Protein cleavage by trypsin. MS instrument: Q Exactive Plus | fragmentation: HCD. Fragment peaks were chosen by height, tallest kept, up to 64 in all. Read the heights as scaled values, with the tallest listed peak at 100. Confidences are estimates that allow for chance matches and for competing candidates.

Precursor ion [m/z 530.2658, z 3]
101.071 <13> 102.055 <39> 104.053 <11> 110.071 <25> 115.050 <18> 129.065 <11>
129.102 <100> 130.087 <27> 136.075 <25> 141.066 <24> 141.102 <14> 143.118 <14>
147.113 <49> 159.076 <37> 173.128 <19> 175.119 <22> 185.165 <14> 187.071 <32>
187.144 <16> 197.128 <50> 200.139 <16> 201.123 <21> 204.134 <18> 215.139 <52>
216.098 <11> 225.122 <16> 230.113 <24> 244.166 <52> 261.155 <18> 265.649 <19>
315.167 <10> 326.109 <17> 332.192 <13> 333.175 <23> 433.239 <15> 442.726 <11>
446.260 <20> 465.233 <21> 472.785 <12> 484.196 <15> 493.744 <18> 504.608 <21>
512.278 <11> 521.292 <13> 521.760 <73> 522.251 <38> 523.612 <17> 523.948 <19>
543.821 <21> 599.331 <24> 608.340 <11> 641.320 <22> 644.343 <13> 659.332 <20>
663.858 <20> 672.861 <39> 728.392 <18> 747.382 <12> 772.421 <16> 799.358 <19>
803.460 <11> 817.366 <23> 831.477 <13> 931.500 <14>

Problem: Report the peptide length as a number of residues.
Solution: The peptide is 14 residues long.

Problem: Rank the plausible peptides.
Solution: GEDTK(+114.04)ATIEPTANK (near certain)

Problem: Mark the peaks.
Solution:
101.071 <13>[none] 102.055 <39>[immonium E] 104.053 <11>[none] 110.071 <25>[none] 115.050 <18>[none] 129.065 <11>[none]
129.102 <100>[y1-H2O] 130.087 <27>[y1-NH3] 136.075 <25>[none] 141.066 <24>[none] 141.102 <14>[none] 143.118 <14>[none]
147.113 <49>[y1] 159.076 <37>[a2] 173.128 <19>[none] 175.119 <22>[none] 185.165 <14>[none] 187.071 <32>[b2]
187.144 <16>[none] 197.128 <50>[none] 200.139 <16>[none] 201.123 <21>[none] 204.134 <18>[none] 215.139 <52>[none]
216.098 <11>[none] 225.122 <16>[none] 230.113 <24>[none] 244.166 <52>[none] 261.155 <18>[y2] 265.649 <19>[y5++]
315.167 <10>[y3-NH3] 326.109 <17>[none] 332.192 <13>[y3] 333.175 <23>[none] 433.239 <15>[y4] 442.726 <11>[none]
446.260 <20>[none] 465.233 <21>[none] 472.785 <12>[none] 484.196 <15>[none] 493.744 <18>[none] 504.608 <21>[none]
512.278 <11>[y5-H2O] 521.292 <13>[none] 521.760 <73>[none] 522.251 <38>[none] 523.612 <17>[none] 523.948 <19>[none]
543.821 <21>[none] 599.331 <24>[none] 608.340 <11>[none] 641.320 <22>[y6-H2O] 644.343 <13>[y11++] 659.332 <20>[y6]
663.858 <20>[none] 672.861 <39>[none] 728.392 <18>[none] 747.382 <12>[none] 772.421 <16>[y7] 799.358 <19>[b7-H2O]
803.460 <11>[none] 817.366 <23>[b7] 831.477 <13>[none] 931.500 <14>[none]

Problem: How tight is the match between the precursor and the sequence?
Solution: Theoretical m/z = 530.2653, thus error = +1.0 ppm.